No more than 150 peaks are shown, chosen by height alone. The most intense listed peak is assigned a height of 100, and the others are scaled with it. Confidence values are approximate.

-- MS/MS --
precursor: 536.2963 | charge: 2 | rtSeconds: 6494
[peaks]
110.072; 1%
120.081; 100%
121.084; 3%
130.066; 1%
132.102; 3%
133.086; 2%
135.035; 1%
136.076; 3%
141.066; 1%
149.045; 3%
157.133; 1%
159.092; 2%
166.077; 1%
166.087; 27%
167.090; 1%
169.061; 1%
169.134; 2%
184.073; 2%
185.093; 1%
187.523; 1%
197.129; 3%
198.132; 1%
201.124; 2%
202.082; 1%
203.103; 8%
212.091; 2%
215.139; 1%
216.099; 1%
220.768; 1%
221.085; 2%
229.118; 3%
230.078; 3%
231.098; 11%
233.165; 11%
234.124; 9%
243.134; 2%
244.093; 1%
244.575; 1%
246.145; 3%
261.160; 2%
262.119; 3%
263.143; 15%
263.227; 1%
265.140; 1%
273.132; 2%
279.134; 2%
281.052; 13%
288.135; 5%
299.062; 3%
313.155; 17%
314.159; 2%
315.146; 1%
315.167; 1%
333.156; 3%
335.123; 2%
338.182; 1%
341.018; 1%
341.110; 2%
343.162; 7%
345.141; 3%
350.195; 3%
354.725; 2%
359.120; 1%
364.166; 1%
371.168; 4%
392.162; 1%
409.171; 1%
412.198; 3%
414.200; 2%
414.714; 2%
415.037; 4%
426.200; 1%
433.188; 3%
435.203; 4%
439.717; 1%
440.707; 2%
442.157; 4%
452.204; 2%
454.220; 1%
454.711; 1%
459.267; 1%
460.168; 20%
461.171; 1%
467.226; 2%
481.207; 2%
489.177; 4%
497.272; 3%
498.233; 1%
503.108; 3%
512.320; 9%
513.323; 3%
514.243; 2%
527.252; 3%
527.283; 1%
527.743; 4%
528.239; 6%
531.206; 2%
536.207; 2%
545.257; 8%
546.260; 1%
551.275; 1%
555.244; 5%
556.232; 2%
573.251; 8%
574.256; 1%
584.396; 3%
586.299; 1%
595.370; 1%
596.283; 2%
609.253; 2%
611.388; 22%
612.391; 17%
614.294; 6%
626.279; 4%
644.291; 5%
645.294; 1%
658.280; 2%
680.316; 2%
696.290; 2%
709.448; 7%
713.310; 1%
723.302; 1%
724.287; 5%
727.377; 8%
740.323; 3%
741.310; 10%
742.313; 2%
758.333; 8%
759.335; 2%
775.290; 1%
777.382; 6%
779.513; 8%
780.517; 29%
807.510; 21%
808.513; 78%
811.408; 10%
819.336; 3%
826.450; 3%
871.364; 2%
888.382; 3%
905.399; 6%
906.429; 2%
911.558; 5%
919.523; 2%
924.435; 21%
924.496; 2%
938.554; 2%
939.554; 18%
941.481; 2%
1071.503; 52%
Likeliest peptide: SLHEFLVNL (prob. 0.99)
Molecular formula: C50H78N12O14
Calculated monoisotopic mass: 1070.5760 Da
Error: +1.9 ppm
Cleavages seen: 7 of 8
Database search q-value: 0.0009
Measured neutral mass: 1070.578 Da
Residues whose order the peaks leave open: S1-L2
Peak assignments:
132.10,y1+
246.15,y2+
201.12,b2+
338.18,b3+
467.23,b4+
614.29,b5+
727.38,b6+
826.45,b7+
229.12,y2-NH3+
596.28,b5-H2O+
586.30,a5+
110.07,immonium H
120.08,immonium F
121.08,immonium F 13C
Likely co-fragmented peptide: TENDIANFF, 2+, precursor 535.74. Ions: y1+ 166.09, b2+ 231.10, y2+ 313.16, b3+ 345.14, b4+ 460.17, y4+ 498.23, b5+ 573.25, b6+ 644.29, b7+ 758.33, b8+ 905.40

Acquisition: This sample is of Homo sapiens origin. No protease was used to prepare these peptides. Acquisition instrument: Orbitrap Ascend.